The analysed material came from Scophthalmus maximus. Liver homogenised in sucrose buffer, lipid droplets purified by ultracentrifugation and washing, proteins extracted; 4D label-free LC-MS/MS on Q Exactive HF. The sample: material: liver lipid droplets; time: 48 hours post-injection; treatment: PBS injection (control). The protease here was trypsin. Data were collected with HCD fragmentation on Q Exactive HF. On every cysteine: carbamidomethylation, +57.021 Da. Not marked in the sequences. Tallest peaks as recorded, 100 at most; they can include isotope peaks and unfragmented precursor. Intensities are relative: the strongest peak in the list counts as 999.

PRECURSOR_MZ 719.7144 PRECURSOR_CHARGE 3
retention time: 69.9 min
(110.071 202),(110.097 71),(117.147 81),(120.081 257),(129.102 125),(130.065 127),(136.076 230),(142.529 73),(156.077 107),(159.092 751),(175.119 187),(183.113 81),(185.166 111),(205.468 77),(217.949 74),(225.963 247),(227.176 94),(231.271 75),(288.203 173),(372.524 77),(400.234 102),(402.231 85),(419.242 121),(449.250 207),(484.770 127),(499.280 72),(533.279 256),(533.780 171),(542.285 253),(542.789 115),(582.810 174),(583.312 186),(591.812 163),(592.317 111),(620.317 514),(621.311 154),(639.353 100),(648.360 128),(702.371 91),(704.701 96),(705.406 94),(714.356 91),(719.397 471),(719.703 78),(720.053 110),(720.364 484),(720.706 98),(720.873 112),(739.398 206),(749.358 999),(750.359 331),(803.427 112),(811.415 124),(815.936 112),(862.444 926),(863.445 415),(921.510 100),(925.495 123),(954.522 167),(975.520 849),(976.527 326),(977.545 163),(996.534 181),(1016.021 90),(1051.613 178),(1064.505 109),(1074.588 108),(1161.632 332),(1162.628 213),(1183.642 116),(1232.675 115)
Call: RKDPELWASVLLESNPFR (confidence 0.90)
Formula: C98H153N27O28; Monoisotopic mass: 2156.1378 Da; Explained intensity: 60%; Backbone bonds with an ion: 12 of 17; Precursor neutral mass: 2156.121 Da
Annotated peaks:
175.12: y_1
419.24: y_3
533.28: y_4
620.32: y_5
749.36: y_6
862.44: y_7
975.52: y_8
1074.59: y_9
1161.63: y_10
1232.68: y_11
400.23: b_3
739.40: b_6
925.50: b_7
996.53: b_8
542.29: b_9++
591.81: b_10++
648.36: b_11++
582.81: b_10-H2O++
583.31: b_10-NH3++
639.35: b_11-H2O++
227.18: int LL
120.08: Imm-F
159.09: Imm-W
542.79: b_9++ isotope
592.32: b_10++ isotope
750.36: y_6 isotope
863.45: y_7 isotope
976.53: y_8 isotope
1162.63: y_10 isotope